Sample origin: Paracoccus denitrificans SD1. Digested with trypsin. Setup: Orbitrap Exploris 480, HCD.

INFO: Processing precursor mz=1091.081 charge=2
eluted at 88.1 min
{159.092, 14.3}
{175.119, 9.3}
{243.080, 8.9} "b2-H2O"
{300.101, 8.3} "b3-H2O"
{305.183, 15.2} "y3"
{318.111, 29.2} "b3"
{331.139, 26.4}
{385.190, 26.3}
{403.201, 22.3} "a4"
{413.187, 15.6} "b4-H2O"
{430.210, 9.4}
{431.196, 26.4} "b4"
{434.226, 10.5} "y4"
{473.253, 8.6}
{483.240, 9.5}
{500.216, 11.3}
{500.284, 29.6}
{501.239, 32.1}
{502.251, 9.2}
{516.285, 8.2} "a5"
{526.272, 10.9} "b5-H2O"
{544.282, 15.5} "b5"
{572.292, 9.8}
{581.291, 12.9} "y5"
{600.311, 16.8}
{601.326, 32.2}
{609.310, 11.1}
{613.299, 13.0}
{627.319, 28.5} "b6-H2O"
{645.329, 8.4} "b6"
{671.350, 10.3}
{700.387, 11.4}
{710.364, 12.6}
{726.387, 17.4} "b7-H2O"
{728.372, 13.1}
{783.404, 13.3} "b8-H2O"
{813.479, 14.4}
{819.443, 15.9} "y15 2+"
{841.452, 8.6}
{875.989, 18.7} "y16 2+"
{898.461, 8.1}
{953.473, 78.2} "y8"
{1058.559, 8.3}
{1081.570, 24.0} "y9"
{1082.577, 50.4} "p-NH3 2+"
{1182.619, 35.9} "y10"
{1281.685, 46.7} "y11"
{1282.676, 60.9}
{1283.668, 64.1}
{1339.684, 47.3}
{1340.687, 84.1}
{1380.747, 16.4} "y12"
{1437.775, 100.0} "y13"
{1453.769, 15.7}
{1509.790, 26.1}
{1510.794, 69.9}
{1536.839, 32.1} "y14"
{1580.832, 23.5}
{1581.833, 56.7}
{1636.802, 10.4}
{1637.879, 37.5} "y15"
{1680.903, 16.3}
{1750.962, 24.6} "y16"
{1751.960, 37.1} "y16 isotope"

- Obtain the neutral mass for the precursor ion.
  2180.147 Da, i.e. (m/z − 1.00728) × 2.

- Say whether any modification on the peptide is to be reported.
  No modification to report.

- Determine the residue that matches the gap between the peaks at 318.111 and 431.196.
  They sit 113.085 apart, and that matches leucine or isoleucine (L/I) (residue mass 113.084).

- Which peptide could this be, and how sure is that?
  1) EMGILTVGVVTKPFQFEGTK | 0.99
Further peaks fit a co-eluting peptide: SGWVAVAGLGPGAEDLVTPEVR, charge 2, m/z 1090.57; its peaks: 175.12 y1, 331.14 b3, 430.21 b4, 500.28 y4, 600.31 b6, 671.35 b7, 728.37 b8, 813.48 y7, 841.45 b9, 1339.68 y13, 1509.79 y15, 1580.83 y16